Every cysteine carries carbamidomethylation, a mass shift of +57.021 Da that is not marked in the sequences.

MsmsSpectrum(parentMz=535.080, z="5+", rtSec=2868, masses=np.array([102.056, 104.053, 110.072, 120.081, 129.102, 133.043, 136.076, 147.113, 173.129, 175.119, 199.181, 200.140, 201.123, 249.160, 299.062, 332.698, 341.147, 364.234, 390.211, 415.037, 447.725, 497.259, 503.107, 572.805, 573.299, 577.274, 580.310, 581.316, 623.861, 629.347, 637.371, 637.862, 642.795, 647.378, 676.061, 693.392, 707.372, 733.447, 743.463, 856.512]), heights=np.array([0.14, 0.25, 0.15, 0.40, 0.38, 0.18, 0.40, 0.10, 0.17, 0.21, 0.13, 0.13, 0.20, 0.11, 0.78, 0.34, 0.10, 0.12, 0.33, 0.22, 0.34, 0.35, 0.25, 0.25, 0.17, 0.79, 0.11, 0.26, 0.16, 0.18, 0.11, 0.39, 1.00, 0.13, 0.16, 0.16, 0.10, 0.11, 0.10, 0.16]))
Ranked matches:
- IIHTDIKPENILMCVDDAYVRR (0.99)
Modified residues: only the fixed ones | Share of listed intensity explained: 61% | Order taken from the database: I1-H3, T4-D5, K7-N10, A18-R21
Fragment assignments: 642.795 [y10(2+)] | 577.274 [y9(2+)] | 136.076 [Y immonium] | 637.862 [b11(2+)] | 497.259 [y8(2+)] | 332.698 [y5(2+)] | 447.725 [y7(2+)] | 390.211 [y6(2+)] | 581.316 [b10(2+)] | 104.053 [M immonium] | 572.805 [b10-NH3(2+)] | 175.119 [y1] | 133.043 [C(cam) immonium] | 629.347 [b11-NH3(2+)] | 693.392 [b6] | 110.072 [H immonium] | 102.056 [E immonium] | 199.181 [a2] | 364.234 [b3] | 580.310 [b5] | 341.147 [int. PEN]

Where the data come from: The sample material stems from Homo sapiens. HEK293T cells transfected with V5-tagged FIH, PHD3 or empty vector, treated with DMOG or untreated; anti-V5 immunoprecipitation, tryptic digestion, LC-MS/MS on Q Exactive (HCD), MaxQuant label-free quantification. Sample conditions: strain: HEK293T; medium: DMEM with 10% fetal calf serum and 2 mM glutamine; method: Q Exactive, HCD, label-free. Enzymatic digestion was performed using trypsin. Precursor fragmentation: HCD.